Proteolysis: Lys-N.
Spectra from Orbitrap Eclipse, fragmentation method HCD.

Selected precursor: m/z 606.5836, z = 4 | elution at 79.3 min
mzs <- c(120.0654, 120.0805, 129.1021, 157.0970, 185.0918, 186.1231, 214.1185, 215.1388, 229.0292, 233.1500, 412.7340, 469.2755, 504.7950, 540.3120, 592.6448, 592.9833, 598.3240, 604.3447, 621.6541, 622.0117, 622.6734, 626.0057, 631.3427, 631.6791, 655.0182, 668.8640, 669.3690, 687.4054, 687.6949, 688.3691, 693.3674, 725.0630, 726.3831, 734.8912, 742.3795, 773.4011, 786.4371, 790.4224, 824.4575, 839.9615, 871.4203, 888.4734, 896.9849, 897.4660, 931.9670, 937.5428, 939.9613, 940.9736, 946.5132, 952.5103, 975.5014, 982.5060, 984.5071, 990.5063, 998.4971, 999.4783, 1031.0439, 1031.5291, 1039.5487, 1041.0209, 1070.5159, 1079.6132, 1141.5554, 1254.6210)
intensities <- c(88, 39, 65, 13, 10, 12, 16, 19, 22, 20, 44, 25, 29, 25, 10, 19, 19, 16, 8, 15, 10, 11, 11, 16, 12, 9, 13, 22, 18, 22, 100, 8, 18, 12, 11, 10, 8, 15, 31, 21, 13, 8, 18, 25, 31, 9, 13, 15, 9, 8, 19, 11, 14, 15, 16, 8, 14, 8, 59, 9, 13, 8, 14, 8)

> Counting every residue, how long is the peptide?
23 residues in total.

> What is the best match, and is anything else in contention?
KSGLTSLHLAAQEDKVNVADILT
Assignment confidence: 99%
Other possibilities: n/a

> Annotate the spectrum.
693.3674 is b_20+++ | 120.0654 is y_1 | 1039.5487 is b_20++ | 412.7340 is b_8++ | 824.4575 is b_8 | 504.7950 is b_10++ | 540.3120 is b_11++ | 469.2755 is b_9++ | 687.4054 is b_7 | 839.9615 is b_16++ | 233.1500 is y_2 | 215.1388 is y_2-H2O | 598.3240 is b_17+++ | 726.3831 is b_14++ | 896.9849 is b_17++ | 604.3447 is b_12++ | 214.1185 is int. VN | 631.6791 is b_18+++ iso1 | 790.4224 is b_15++ | 1031.0439 is b_20-NH3++ | 669.3690 is b_13++ iso1 | 734.8912 is y_14-H2O++ | 186.1231 is int. VN-CO | 655.0182 is b_19+++ | 631.3427 is b_18+++ | 937.5428 is b_9 | 946.5132 is b_18++ | 668.8640 is b_13++ | 888.4734 is b_17-NH3++ | 1079.6132 is b_11

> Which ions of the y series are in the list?
y1 and y2.

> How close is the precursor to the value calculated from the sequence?
The calculated m/z equals 606.5840; accordingly, the error equals -0.6 ppm.

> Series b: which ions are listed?
b7, b8, b9, b10, b11, b12, b13, b14, b15, b16, b17, b18, b19 and b20.

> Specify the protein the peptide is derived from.
Ankyrin-2 (ANK2, Q01484), residues 693 to 715.